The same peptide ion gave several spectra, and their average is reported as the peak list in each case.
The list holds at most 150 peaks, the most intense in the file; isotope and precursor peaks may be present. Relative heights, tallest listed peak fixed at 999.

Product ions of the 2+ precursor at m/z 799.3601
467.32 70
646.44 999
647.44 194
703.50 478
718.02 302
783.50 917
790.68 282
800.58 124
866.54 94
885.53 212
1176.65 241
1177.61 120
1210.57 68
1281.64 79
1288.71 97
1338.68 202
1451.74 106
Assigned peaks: 646.44 -> y7, 647.44 -> y7 M+1, 718.02 -> y13++, 783.50 -> y8, 790.68 -> p-H2O++, 866.54 -> y9-H2O, 1176.65 -> y11, 1177.61 -> y11 M+1, 1210.57 -> b10, 1281.64 -> b11, 1288.71 -> y12-NH3, 1338.68 -> b12, 1451.74 -> b13
Interpretation: YEEEYTHGSNAGLK
Match probability: 99%
Molecular formula: C69H100N18O26
Calculated mass: 1596.7056 Da
Backbone bonds with an ion: 8 of 13

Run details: Material from Zea mays was analysed. Fragmentation used: HCD. Fragment masses are of low resolution, good to about 0.5 m/z.